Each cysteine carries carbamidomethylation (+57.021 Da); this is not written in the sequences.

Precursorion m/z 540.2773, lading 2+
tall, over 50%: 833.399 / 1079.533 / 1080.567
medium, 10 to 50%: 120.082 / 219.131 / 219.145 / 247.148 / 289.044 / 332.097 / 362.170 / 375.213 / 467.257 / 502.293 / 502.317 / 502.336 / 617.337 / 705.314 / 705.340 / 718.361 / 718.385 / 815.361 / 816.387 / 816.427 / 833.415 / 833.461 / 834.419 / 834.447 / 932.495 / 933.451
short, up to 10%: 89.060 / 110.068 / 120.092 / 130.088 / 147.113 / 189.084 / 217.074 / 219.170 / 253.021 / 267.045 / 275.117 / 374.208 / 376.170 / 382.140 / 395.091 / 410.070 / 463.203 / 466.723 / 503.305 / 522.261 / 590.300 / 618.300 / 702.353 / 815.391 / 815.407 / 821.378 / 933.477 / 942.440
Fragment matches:
* 120.082 = immonium F
* 130.088 = y1-NH3
* 147.113 = y1
* 219.145 = a2
* 247.148 = b2
* 362.170 = b3
* 502.317 = y4
* 617.337 = y5
* 718.385 = y6
* 815.407 = y7-H2O
* 816.387 = y7-NH3
* 833.415 = y7
* 932.495 = y8
* 933.451 = b8
ID: FVDTDAQRK, 0.99
PTMs: none | Elemental formula: C46H74N14O16 | Explained intensity: 26% | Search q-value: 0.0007 | Neutral mass: 1078.540 Da | Residues whose order the peaks leave open: A6-R8

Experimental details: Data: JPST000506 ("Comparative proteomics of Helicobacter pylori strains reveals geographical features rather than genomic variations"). The sample: organism: Helicobacter pylori. Digestion protease: trypsin.